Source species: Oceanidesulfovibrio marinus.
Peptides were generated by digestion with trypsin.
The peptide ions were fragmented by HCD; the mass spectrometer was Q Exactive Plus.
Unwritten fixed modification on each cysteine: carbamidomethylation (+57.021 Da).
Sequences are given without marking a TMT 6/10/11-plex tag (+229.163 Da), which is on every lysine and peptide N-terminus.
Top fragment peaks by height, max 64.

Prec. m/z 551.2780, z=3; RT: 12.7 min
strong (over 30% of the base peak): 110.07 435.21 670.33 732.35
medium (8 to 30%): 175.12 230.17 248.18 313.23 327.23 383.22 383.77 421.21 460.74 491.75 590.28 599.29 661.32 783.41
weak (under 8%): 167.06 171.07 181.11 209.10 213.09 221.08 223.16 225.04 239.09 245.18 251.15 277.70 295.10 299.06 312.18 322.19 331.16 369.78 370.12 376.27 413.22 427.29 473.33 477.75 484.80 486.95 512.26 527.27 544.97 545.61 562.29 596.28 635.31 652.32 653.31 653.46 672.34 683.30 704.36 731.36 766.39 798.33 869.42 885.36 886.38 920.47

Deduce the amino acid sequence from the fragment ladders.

Neutral mass 1650.812 Da (precursor m/z 551.2780, 3+).

y-ion series, C-terminus onward, starting at 19.018 (water plus a proton):
y1 175.12: +156.10 = R
y2 312.18: +137.06 = H
y3 383.22: +71.04 = A
y4 512.26: +129.04 = E
y5 599.29: +87.03 = S
y6 670.33: +71.04 = A
y7 783.41: +113.08 = L/I
y8 920.47: +137.06 = H
Step from the final y ion to the whole peptide (MH+): 731.35 = a gap of unknown composition

Take a proton (1.007) as the start and read the b series from the N-terminus:
b? 590.28: +589.27 = a gap of unknown composition
b? 661.32: +71.04 = A
b? 732.35: +71.03 = A
b? 869.42: +137.07 = H

Result: <gap 589.27>AAHLASEAHR, incomplete where a mass is shown. Read L as L or I.

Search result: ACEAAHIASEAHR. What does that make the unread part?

Gap 589.27 -> (tmt)-AC(cam)E (589.273)
Its calculated mass is 1650.810 Da, and the precursor gives 1650.812.

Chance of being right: 99%
Explained peaks: 175.12: y1+ +R; 312.18: y2+ +H; 383.22: y3+ +A; 512.26: y4+ +E; 599.29: y5+ +S; 670.33: y6+ +A; 783.41: y7+ +I; 920.47: y8+ +H; 460.74: y8++; 590.28: b3+ +ACE; 661.32: b4+ +A; 732.35: b5+ +A; 869.42: b6+ +H; 435.21: b6++; 491.75: b7++ +I; 527.27: b8++ +A; 635.31: b10++ +SE; 562.29: a3+; 704.36: a5+; 181.11: int. AH-CO; 209.10: int. AH; 223.16: int. HI-CO; 251.15: int. HI; 322.19: int. AHI; 110.07: imm(H); 230.17: cleaved tag